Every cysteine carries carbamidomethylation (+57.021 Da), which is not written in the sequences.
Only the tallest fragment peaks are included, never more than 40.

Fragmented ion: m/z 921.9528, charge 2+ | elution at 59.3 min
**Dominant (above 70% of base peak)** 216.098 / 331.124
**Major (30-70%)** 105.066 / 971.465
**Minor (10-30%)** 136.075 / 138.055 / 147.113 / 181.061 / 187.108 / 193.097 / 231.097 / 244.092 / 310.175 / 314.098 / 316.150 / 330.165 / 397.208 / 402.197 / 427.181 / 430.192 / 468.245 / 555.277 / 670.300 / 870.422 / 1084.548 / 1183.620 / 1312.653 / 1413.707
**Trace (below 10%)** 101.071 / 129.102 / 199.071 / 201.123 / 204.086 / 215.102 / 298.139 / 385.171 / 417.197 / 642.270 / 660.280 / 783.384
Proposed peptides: {"SQDVTEVITSLDSASYK": "99%"}
Modified residues: none
Molecular formula: C78H127N19O32
Calculated monoisotopic mass: 1841.8895 Da
Precursor mass error: +0.9 ppm
Source protein: Complement C2 (C2, P21180)
Species: Mus musculus
Labelled peaks: y1 147.113 | y2 310.175 | y3 397.208 | y4 468.245 | y5 555.277 | y6 670.300 | y7 783.384 | y8 870.422 | y9 971.465 | y10 1084.548 | y11 1183.620 | y12 1312.653 | y13 1413.707 | b2 216.098 | b3 331.124 | b4 430.192 | b6 660.280 | y1-H2O 129.102 | b2-NH3 199.071 | b3-NH3 314.098 | b6-H2O 642.270 | a4 402.197 | DV-CO internal 187.108 | VT internal 201.123 | DV internal 215.102 | TE internal 231.097 | QD internal 244.092 | DVT-H2O internal 298.139 | DVT internal 316.150 | VTE internal 330.165 | TSLD internal 417.197 | Imm-Q 101.071 | Imm-Y 136.075

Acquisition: The sample material stems from Mus musculus. Sample details: strain: CD1; material: plasma; extract: heparin-bound fraction; health: normal pancreas. Digestion: trypsin. Spectra were acquired on Q Exactive.